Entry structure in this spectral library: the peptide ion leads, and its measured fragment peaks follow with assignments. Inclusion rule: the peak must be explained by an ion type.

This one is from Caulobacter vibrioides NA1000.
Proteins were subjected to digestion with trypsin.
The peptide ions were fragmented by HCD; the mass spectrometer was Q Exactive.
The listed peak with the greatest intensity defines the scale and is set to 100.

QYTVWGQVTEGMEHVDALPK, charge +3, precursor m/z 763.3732
159.091 = 22 "imm W"
186.087 = 15 "GQ internal"
226.155 = 18 "y2-H2O"
228.135 = 15 "QV internal"
244.165 = 100 "y2"
264.134 = 43 "a2"
274.118 = 14 "b2-H2O"
292.129 = 23 "b2"
372.167 = 21 "WGQ internal"
375.165 = 25 "b3-H2O"
376.148 = 23 "b3-NH3"
393.174 = 16 "b3"
428.286 = 17 "y4"
474.234 = 17 "b4-H2O"
475.225 = 14 "b4-NH3"
543.311 = 13 "y5"
661.299 = 13 "b5-NH3"
663.817 = 18 "y12++"
757.371 = 26 "precursor-H2O+++"
779.439 = 16 "y7"
805.900 = 32 "y15++"
806.397 = 39 "y15++ M+1"
898.939 = 44 "y16++"
908.482 = 13 "y8"
957.427 = 13 "b17-H2O++"
1096.546 = 33 "y10"
1225.577 = 19 "y11"
1326.629 = 30 "y12"
Match probability: 99%

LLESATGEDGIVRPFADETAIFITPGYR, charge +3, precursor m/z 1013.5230
227.175 = 59 "b2"
243.133 = 9 "LE internal"
356.217 = 22 "b3"
475.227 = 9 "y4-NH3"
492.257 = 41 "y4"
593.302 = 30 "y5"
706.392 = 48 "y6"
853.457 = 100 "y7"
927.489 = 25 "y16++"
966.544 = 44 "y8"
977.005 = 13 "y17++"
1037.566 = 24 "y9"
1062.068 = 38 "y19++"
1062.570 = 76 "y19++ M+1"
1119.576 = 25 "y20++"
1138.612 = 9 "y10"
1184.117 = 13 "y21++"
1212.621 = 81 "y22++"
1263.141 = 99 "y23++"
1267.676 = 12 "y11"
1298.660 = 26 "y24++"
1342.184 = 65 "y25++"
1398.171 = 11 "y26-NH3++"
1406.694 = 41 "y26++"
1407.188 = 83 "y26++ M+1"
1697.849 = 11 "y15"
Match probability: 99%

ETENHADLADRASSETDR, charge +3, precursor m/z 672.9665
175.119 = 20 "y1"
213.087 = 7 "b2-H2O"
391.192 = 5 "y3"
461.221 = 14 "y8++"
553.254 = 7 "y15+++"
553.589 = 10 "y15+++ M+1"
593.233 = 6 "b5-H2O"
596.271 = 3 "y16+++"
610.798 = 32 "y11++"
629.952 = 14 "y17+++"
666.963 = 100 "precursor-H2O+++"
703.828 = 38 "y13++"
765.342 = 5 "y7"
772.355 = 17 "y14++"
797.317 = 3 "b7"
829.379 = 11 "y15++"
893.902 = 10 "y16++"
913.391 = 6 "b17-NH3++"
Match probability: 99%

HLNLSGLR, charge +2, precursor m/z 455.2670
86.097 = 31 "imm L/I"
110.071 = 100 "imm H"
112.087 = 3 "imm R-NH3"
158.092 = 4 "y1-NH3"
175.118 = 17 "y1"
223.155 = 44 "a2"
251.149 = 34 "b2"
347.181 = 5 "b3-H2O"
432.256 = 5 "y4"
446.260 = 3 "precursor-H2O++"
545.339 = 6 "y5"
642.356 = 3 "y6-NH3"
659.381 = 35 "y6"
772.465 = 18 "y7"
Match probability: 99%